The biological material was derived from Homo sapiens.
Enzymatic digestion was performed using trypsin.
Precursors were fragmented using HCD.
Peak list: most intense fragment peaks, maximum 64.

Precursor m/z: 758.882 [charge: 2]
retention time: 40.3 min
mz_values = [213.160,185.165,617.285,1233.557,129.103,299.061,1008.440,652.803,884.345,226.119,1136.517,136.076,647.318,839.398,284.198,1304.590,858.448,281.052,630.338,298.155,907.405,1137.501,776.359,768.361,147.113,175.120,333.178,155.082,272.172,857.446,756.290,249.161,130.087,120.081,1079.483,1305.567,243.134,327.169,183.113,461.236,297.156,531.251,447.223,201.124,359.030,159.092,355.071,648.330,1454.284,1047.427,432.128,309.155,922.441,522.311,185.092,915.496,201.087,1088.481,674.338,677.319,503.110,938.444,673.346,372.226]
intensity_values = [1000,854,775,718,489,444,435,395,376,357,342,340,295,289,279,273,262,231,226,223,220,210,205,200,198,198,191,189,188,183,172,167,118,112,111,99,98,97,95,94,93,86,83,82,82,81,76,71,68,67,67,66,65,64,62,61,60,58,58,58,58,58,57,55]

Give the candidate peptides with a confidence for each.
{"LVAPGATMEWQGEK": "fairly confident"}

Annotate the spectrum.
213.160: b2 | 185.165: a2 | 617.285: y11^2 | 1233.557: y11 | 129.103: y1-H2O | 1008.440: y8 | 652.803: y12^2 | 226.119: internal APG | 647.318: y5 | 284.198: b3 | 1304.590: y12 | 907.405: y7 | 776.359: y6 | 147.113: y1 | 333.178: y3 | 155.082: internal PG | 130.087: y1-NH3 | 1079.483: y9 | 327.169: internal PGAT | 461.236: y4 | 297.156: internal APGA | 159.092: imm W

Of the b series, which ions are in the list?
b2 and b3.